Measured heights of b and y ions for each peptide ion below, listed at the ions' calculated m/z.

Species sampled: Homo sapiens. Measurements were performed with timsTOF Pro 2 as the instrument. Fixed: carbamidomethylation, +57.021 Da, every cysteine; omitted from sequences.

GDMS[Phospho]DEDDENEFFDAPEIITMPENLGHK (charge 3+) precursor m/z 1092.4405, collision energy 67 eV
picco 1811.900: 40 y16
picco 1797.547: 131 b15
picco 1726.510: 177 b14
picco 1664.831: 67 y15
picco 1611.483: 188 b13
picco 1549.804: 50 y14
picco 1486.613: 21 y25^2
picco 1478.767: 102 y13
picco 1464.414: 63 b12
picco 1403.113: 96 y24^2
picco 1381.714: 85 y12
picco 1345.600: 77 y23^2
picco 1317.346: 77 b11
picco 1281.079: 127 y22^2
picco 1252.672: 71 y11
picco 1223.565: 92 y21^2
picco 1188.303: 98 b10
picco 1166.052: 102 y20^2
picco 1139.588: 175 y10
picco 1101.530: 121 y19^2
picco 1074.260: 134 b9
picco 1044.509: 144 y18^2
picco 1026.504: 234 y9
picco 979.988: 315 y17^2
picco 945.218: 38 b8
picco 925.456: 236 y8
picco 906.453: 81 y16^2
picco 832.919: 328 y15^2
picco 830.191: 94 b7
picco 794.416: 999 y7
picco 775.406: 121 y14^2
picco 739.887: 332 y13^2
picco 715.164: 48 b6
picco 697.363: 156 y6
picco 691.361: 106 y12^2
picco 626.840: 223 y11^2
picco 586.121: 117 b5
picco 570.298: 106 y10^2
picco 568.320: 311 y5
picco 513.755: 211 y9^2
picco 471.095: 136 b4
picco 463.232: 184 y8^2
picco 454.277: 177 y4
picco 397.711: 229 y7^2
picco 341.193: 136 y3
picco 304.096: 165 b3
picco 284.172: 123 y2

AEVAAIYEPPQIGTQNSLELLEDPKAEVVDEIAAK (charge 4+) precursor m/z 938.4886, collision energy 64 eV
picco 1868.985: 226 y17
picco 1598.817: 264 y29^2
picco 1513.774: 104 y14
picco 1454.235: 189 b27^2
picco 1452.764: 42 y27^2
picco 1440.737: 146 b14
picco 1404.237: 245 y26^2
picco 1384.732: 193 y13
picco 1339.689: 189 b13
picco 1291.682: 151 y24^2
picco 1282.668: 42 b12
picco 1269.705: 236 y12
picco 1235.140: 278 y23^2
picco 1206.629: 325 y22^2
picco 1172.652: 52 y11
picco 1169.584: 264 b11
picco 1156.105: 372 y21^2
picco 1092.076: 391 y20^2
picco 1044.557: 198 y10
picco 1035.054: 358 y19^2
picco 991.538: 311 y18^2
picco 973.520: 170 y9
picco 944.472: 170 b9
picco 934.996: 339 y17^2
picco 870.475: 358 y16^2
picco 847.420: 410 b8
picco 844.477: 146 y8
picco 813.933: 443 y15^2
picco 757.391: 221 y14^2
picco 745.409: 57 y7
picco 718.377: 283 b7
picco 692.870: 311 y13^2
picco 646.341: 302 y6
picco 635.356: 349 y12^2
picco 586.830: 400 y11^2
picco 555.314: 405 b6
picco 531.314: 316 y5
picco 487.264: 198 y9^2
picco 442.230: 462 b5
picco 402.271: 292 y4
picco 373.208: 179 y7^2
picco 371.193: 999 b4
picco 300.155: 420 b3
picco 289.187: 353 y3
picco 218.150: 320 y2
picco 201.087: 659 b2

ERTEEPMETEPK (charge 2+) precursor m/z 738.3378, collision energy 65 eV
picco 1232.510: 999 b10
picco 1103.467: 180 b9
picco 1002.420: 560 b8
picco 960.434: 79 y8
picco 873.377: 364 b7
picco 831.392: 280 y7
picco 742.337: 456 b6
picco 734.339: 184 y6
picco 645.284: 778 b5
picco 516.241: 781 b4
picco 474.256: 205 y4
picco 387.199: 242 b3
picco 373.208: 297 y3
picco 286.151: 639 b2
picco 244.166: 648 y2

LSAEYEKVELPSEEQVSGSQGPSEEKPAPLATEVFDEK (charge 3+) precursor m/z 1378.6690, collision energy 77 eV
picco 1732.828: 662 b15
picco 1721.349: 359 y32^2
picco 1486.704: 651 y28^2
picco 1458.193: 999 b27^2
picco 1316.673: 393 y12
picco 1201.590: 752 y23^2
picco 1162.599: 606 b10
picco 1148.583: 303 y10
picco 1051.531: 326 y9
picco 1049.515: 382 b9
picco 972.483: 584 y18^2
picco 821.404: 427 b7
picco 637.319: 539 y5
picco 538.251: 651 y4
picco 391.182: 595 y3

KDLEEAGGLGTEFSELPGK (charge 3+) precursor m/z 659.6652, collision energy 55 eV
picco 1200.574: 287 b12
picco 970.484: 537 b10
picco 913.463: 325 b9
picco 800.378: 312 b8
picco 782.362: 724 b15^2
picco 777.414: 999 y7
picco 686.336: 937 b6
picco 630.346: 337 y6
picco 543.314: 412 y5
picco 372.182: 687 b7^2
picco 301.187: 712 y3

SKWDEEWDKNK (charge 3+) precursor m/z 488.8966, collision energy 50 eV
picco 1063.469: 116 y8
picco 819.400: 111 y6
picco 690.357: 334 y5
picco 689.325: 360 y10^2
picco 646.283: 279 b5
picco 602.767: 249 b9^2
picco 517.241: 232 b4
picco 504.278: 416 y4
picco 402.214: 133 b3
picco 389.251: 206 y3
picco 261.156: 999 y2
picco 252.642: 300 y4^2
picco 216.134: 253 b2

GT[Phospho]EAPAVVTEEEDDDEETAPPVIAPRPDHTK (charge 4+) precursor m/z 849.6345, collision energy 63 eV
picco 1767.648: 117 b16
picco 1638.605: 64 b15
picco 1395.159: 46 y25^2
picco 1327.748: 115 y12
picco 1245.567: 64 y22^2
picco 1230.695: 181 y11
picco 1133.643: 108 y10
picco 1116.524: 59 y20^2
picco 1052.003: 93 y19^2
picco 1035.439: 73 b10
picco 1034.574: 174 y9
picco 936.976: 115 y17^2
picco 921.490: 143 y8
picco 879.463: 132 y16^2
picco 850.453: 42 y7
picco 814.941: 221 y15^2
picco 750.420: 256 y14^2
picco 699.896: 225 y13^2
picco 664.378: 999 y12^2
picco 615.851: 241 y11^2
picco 597.299: 62 y5
picco 461.249: 187 y8^2
picco 385.219: 48 y3

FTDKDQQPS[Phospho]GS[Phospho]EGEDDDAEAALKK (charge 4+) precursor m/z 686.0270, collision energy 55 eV
picco 1390.633: 117 y13
picco 1261.591: 308 y12
picco 1204.569: 197 y11
picco 1075.527: 358 y10
picco 1006.328: 216 b17^2
picco 960.500: 284 y9
picco 863.389: 426 b7
picco 845.473: 542 y8
picco 807.830: 469 y15^2
picco 735.331: 327 b6
picco 730.446: 271 y7
picco 659.409: 395 y6
picco 631.299: 574 y12^2
picco 607.272: 469 b5
picco 530.366: 611 y5
picco 492.245: 444 b4
picco 459.329: 999 y4
picco 423.240: 55 y8^2
picco 388.292: 456 y3
picco 368.169: 808 b6^2
picco 364.150: 278 b3
picco 275.208: 542 y2

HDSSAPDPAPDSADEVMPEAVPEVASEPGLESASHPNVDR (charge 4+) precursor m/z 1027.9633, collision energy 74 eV
picco 1764.851: 112 y17
picco 1722.691: 774 b17
picco 1616.241: 500 y31^2
picco 1594.746: 287 y15
picco 1591.651: 225 b16
picco 1248.513: 612 b13
picco 1224.597: 799 y11
picco 1194.077: 487 y23^2
picco 1081.030: 949 y21^2
picco 995.977: 587 y19^2
picco 895.438: 874 y8
picco 878.364: 375 b9
picco 824.401: 737 y7
picco 746.795: 999 b15^2
picco 737.369: 500 y6
picco 710.274: 500 b7
picco 689.839: 112 y13^2
picco 600.310: 337 y5
picco 503.257: 450 y4
picco 498.194: 737 b5
picco 253.093: 687 b2

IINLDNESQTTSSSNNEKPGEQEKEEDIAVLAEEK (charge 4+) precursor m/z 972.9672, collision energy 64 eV
picco 1913.934: 112 y17
picco 1660.766: 145 y30^2
picco 1630.817: 78 y14
picco 1604.740: 105 b15
picco 1603.745: 98 y29^2
picco 1565.718: 47 b28^2
picco 1539.223: 132 y28^2
picco 1509.176: 156 b27^2
picco 1502.758: 145 y13
picco 1495.707: 100 y27^2
picco 1431.678: 67 y26^2
picco 1381.154: 71 y25^2
picco 1373.716: 65 y12
picco 1330.630: 96 y24^2
picco 1322.620: 196 b24^2
picco 1287.114: 45 y23^2
picco 1258.573: 138 b23^2
picco 1245.621: 127 y11
picco 1243.598: 145 y22^2
picco 1229.601: 147 b11
picco 1194.052: 207 b22^2
picco 1143.061: 98 y20^2
picco 1130.022: 154 b21^2
picco 1128.553: 127 b10
picco 1116.578: 78 y10
picco 1086.039: 91 y19^2
picco 1027.505: 194 b9
picco 1021.518: 134 y18^2
picco 987.536: 76 y9
picco 957.471: 161 y17^2
picco 908.944: 25 y16^2
picco 899.447: 194 b8
picco 880.433: 109 y15^2
picco 872.509: 410 y8
picco 815.912: 120 y14^2
picco 812.415: 430 b7
picco 759.425: 185 y7
picco 688.388: 221 y6
picco 687.362: 219 y12^2
picco 683.372: 138 b6
picco 623.314: 58 y11^2
picco 589.319: 457 y5
picco 569.329: 194 b5
picco 476.235: 317 y4
picco 454.302: 120 b4
picco 405.198: 152 y3
picco 341.218: 999 b3
picco 276.155: 303 y2
picco 227.175: 285 b2

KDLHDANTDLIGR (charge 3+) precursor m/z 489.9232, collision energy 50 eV
picco 1010.454: 142 b9
picco 974.490: 349 y9
picco 859.463: 245 y8
picco 794.379: 271 b7
picco 788.426: 172 y7
picco 674.383: 474 y6
picco 609.299: 357 b5
picco 573.336: 581 y5
picco 494.272: 254 b4
picco 458.309: 551 y4
picco 357.213: 452 b3
picco 345.224: 749 y3
picco 305.153: 431 b5^2
picco 244.129: 39 b2
picco 232.140: 999 y2
picco 175.119: 431 y1

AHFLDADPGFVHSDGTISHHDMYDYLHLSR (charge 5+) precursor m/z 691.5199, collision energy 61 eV
picco 1197.572: 169 y9
picco 1194.527: 448 b22^2
picco 1066.532: 250 y8
picco 903.468: 81 y7
picco 837.378: 580 y13^2
picco 788.441: 375 y6
picco 770.347: 264 b7
picco 725.333: 624 y11^2
picco 625.378: 213 y5
picco 584.283: 411 b5
picco 512.294: 558 y4
picco 375.235: 918 y3
picco 356.172: 999 b3
picco 209.103: 198 b2

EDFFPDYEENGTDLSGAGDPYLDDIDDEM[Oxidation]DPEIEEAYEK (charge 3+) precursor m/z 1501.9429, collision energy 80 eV
picco 1887.755: 235 b17
picco 1841.763: 191 y15
picco 1816.718: 73 b16
picco 1728.679: 66 y14
picco 1609.672: 448 y29^2
picco 1444.554: 257 b12
picco 1373.066: 514 y24^2
picco 1369.583: 264 y11
picco 1280.526: 345 y21^2
picco 1223.012: 478 y20^2
picco 1222.547: 316 y10
picco 1107.521: 206 y9
picco 1092.954: 287 y18^2
picco 1043.399: 433 b8
picco 914.357: 301 b7
picco 864.843: 999 y14^2
picco 768.341: 257 y6
picco 751.293: 500 b6
picco 639.298: 478 y5
picco 636.266: 309 b5
picco 539.214: 198 b4
picco 510.256: 529 y4
picco 441.216: 735 y7^2
picco 439.219: 272 y3